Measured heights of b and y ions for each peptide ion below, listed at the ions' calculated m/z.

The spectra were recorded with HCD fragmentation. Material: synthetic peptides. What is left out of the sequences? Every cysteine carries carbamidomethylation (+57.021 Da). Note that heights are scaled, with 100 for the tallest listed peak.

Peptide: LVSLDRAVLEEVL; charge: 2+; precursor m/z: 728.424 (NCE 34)
132.102 = 14 y1 / 213.160 = 31 b2 / 231.170 = 25 y2 / 300.192 = 5 b3 /
378.224 = 2 b7++ / 427.758 = 3 b8++ / 484.300 = 4 b9++ / 548.822 = 4 b10++ /
684.404 = 7 b6 / 755.441 = 16 b7 / 854.509 = 40 b8 / 928.546 = 2 y8 /
967.594 = 28 b9 / 1043.573 = 4 y9 / 1096.636 = 48 b10 / 1156.657 = 3 y10 /
1225.679 = 100 b11 / 1243.689 = 25 y11 / 1324.747 = 7 b12 / 1342.758 = 1 y12

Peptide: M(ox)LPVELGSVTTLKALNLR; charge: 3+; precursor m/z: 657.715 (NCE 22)
261.127 = 32 b2 / 636.885 = 5 y12++ / 693.427 = 4 y13++ / 757.949 = 5 y14++ /
807.483 = 3 y15++ / 856.009 = 100 y16++

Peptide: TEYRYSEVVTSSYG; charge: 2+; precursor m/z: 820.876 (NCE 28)
231.098 = 8 b2 / 239.103 = 65 y2 / 326.135 = 18 y3 / 413.167 = 7 y4 /
465.204 = 7 b7++ / 514.214 = 17 y5 / 514.738 = 46 b8++ / 550.262 = 12 b4 /
564.272 = 34 b9++ / 613.283 = 9 y6 / 614.796 = 47 b10++ / 800.357 = 5 b6 /
929.400 = 35 b7 / 1028.468 = 92 b8 / 1127.537 = 100 b9 / 1228.584 = 33 b10 /
1315.616 = 18 b11 / 1402.649 = 34 b12

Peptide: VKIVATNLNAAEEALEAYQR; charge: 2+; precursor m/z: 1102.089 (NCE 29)
175.119 = 17 y1 / 228.171 = 52 b2 / 303.178 = 17 y2 / 341.255 = 48 b3 /
440.323 = 18 b4 / 466.241 = 27 y3 / 511.360 = 25 b5 / 537.278 = 39 y4 /
612.408 = 20 b6 / 666.321 = 29 y5 / 726.451 = 19 b7 / 779.405 = 21 y6 /
839.535 = 23 b8 / 850.442 = 35 y7 / 953.578 = 17 b9 / 979.484 = 29 y8 /
1024.615 = 20 b10 / 1052.555 = 12 y19++ / 1095.652 = 11 b11 / 1108.527 = 34 y9 /
1179.564 = 67 y10 / 1250.601 = 56 y11 / 1353.737 = 7 b13 / 1364.644 = 100 y12 /
1424.774 = 6 b14 / 1477.728 = 45 y13 / 1537.858 = 6 b15 / 1591.771 = 48 y14 /
1666.901 = 4 b16 / 1692.819 = 63 y15 / 1737.938 = 4 b17 / 1763.856 = 56 y16 /
1862.924 = 26 y17